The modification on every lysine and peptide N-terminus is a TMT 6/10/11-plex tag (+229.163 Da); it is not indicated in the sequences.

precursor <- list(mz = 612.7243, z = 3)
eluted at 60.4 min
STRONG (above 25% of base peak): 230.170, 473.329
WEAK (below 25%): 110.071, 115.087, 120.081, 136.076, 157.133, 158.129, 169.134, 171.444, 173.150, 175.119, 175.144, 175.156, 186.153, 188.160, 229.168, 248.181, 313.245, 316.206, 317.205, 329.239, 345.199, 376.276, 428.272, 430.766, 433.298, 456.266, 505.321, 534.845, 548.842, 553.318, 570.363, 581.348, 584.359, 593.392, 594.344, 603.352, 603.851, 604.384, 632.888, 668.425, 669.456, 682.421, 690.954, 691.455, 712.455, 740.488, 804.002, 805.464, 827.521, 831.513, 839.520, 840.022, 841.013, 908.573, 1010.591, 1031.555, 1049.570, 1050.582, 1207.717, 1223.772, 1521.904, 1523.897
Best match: PEPVKSAPVPK
Confidence: near certain
Mods: only the fixed ones; Monoisotopic mass: 1835.1489 Da; Precursor mass error: +1.2 ppm; Intensity explained: 52%; Source protein: Histone H2B type 1-M (H2BC14, Q99879); Protein positions: 2-12; Order not fixed by the main ion series: P1-E2, V4-K5
Annotated peaks: [(376.28, "y1"), (473.33, "y2"), (669.46, "y4"), (740.49, "y5"), (827.52, "y6"), (690.95, "y9^2+"), (456.27, "b2"), (553.32, "b3"), (548.84, "b6^2+"), (584.36, "b7^2+"), (632.89, "b8^2+"), (682.42, "b9^2+"), (428.27, "a2"), (712.46, "internal PVKSA"), (230.17, "intact tag"), (691.46, "y9^2+ isotope")]

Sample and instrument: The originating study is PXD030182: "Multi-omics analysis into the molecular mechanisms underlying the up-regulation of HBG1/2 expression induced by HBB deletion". This sample is of Homo sapiens origin. Experimental condition: strain: HUDEP2; material: cells; mixed conditions: wild type and HBB knockout. The protein sample was treated with trypsin for digestion. Peptides were fragmented with HCD and the spectra were recorded on LTQ Orbitrap.